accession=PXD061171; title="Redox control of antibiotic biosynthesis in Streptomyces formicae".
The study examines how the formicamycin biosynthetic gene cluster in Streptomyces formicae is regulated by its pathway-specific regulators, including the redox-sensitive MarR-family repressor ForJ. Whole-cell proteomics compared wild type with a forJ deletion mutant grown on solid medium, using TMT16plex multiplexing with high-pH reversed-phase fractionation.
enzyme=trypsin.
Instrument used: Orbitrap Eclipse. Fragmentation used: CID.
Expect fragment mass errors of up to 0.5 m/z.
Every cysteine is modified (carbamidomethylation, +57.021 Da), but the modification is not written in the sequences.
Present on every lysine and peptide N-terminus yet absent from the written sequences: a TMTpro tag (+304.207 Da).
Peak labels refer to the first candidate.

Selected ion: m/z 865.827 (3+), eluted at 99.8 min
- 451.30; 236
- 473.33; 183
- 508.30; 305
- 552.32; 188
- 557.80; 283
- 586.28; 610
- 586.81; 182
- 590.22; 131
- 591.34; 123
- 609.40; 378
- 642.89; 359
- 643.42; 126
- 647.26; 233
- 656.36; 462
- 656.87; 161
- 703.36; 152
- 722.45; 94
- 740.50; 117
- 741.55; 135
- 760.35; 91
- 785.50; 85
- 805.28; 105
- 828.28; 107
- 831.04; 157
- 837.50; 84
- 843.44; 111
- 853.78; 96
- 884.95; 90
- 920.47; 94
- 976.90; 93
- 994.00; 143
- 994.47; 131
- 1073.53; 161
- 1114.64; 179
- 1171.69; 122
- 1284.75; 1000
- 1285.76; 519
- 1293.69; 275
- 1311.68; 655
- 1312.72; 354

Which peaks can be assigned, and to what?
y1 451.30, y2 552.32, y3 609.40, y4 722.45, y5 837.50, y9 1311.68, y9 2+ 656.36, y11 2+ 741.55, b2 473.33, b5 740.50, b7 2+ 508.30, b8 1114.64, b8 2+ 557.80, b9 1171.69, b9 2+ 586.28, b10 1284.75, b10 2+ 642.89, b16 2+ 994.00, b18 2+ 1073.53, y9-H2O 1293.69, b10 M+1 1285.76, y9 M+1 1312.72

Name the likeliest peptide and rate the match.
PAPGIQFVGIPEFTDLGTK - 99%